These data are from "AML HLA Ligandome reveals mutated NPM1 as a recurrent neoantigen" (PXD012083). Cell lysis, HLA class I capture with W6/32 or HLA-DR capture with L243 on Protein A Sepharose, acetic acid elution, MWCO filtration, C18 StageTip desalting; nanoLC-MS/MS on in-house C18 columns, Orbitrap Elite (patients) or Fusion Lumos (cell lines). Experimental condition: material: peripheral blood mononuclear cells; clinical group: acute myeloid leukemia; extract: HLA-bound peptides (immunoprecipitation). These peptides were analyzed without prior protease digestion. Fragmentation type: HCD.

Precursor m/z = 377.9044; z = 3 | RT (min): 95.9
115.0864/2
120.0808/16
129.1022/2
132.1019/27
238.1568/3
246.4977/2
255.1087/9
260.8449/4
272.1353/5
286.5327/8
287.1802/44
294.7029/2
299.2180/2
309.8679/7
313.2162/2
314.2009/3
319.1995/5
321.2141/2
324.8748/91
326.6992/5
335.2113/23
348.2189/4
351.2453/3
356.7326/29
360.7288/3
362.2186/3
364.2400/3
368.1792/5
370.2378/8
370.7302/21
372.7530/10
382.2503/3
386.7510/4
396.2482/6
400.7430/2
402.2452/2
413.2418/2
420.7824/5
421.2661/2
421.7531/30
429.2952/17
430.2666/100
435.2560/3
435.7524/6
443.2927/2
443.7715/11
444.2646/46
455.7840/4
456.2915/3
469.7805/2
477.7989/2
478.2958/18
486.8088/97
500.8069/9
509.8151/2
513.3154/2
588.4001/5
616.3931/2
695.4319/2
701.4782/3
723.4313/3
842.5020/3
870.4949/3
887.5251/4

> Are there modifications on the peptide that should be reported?
No, there is none to report.

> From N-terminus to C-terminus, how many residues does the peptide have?
Residue count: 9.

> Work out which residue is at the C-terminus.
Leucine or isoleucine [L/I].

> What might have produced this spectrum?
{"DRIKRAFLI": "99%"}

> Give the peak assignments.
132.1019  y1
272.1353  b2
513.3154  b4
335.2113  b5++
370.7302  b6++
887.5251  b7
444.2646  b7++
500.8069  b8++
255.1087  b2-NH3
326.6992  b5-NH3++
723.4313  b6-NH3
362.2186  b6-NH3++
870.4949  b7-NH3
435.2560  b7-H2O++
435.7524  b7-NH3++
120.0808  Imm-F